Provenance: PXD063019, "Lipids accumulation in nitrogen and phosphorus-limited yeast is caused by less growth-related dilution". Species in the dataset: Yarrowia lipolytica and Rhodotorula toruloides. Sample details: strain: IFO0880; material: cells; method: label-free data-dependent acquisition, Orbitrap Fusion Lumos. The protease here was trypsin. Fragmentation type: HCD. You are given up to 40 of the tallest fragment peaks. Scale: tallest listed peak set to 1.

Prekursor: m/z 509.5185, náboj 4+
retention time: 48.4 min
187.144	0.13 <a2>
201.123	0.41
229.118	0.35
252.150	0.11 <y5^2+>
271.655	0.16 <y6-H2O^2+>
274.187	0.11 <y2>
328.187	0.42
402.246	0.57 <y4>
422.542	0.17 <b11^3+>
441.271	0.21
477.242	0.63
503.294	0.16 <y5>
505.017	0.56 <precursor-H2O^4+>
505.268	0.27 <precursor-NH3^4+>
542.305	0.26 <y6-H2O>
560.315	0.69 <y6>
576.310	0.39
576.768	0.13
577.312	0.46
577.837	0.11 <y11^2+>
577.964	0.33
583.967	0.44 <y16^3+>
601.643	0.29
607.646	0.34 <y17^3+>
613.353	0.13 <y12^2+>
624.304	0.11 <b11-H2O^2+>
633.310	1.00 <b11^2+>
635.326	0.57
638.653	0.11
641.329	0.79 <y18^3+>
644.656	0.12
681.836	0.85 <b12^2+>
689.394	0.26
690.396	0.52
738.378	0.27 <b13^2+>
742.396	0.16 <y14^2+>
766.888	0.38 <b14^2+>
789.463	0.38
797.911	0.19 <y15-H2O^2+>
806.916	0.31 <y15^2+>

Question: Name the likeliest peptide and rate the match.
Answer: LTAHEEEALRDPLGTGAVR
ID confidence: 0.99

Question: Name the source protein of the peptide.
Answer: Small ribosomal subunit protein mS23 (FGENESH: predicted gene_2.537, A0A0K3CA25, Rhodotorula toruloides), residues 85 to 103.

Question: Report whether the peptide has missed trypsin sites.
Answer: Missed cleavage count: 1; located after R10.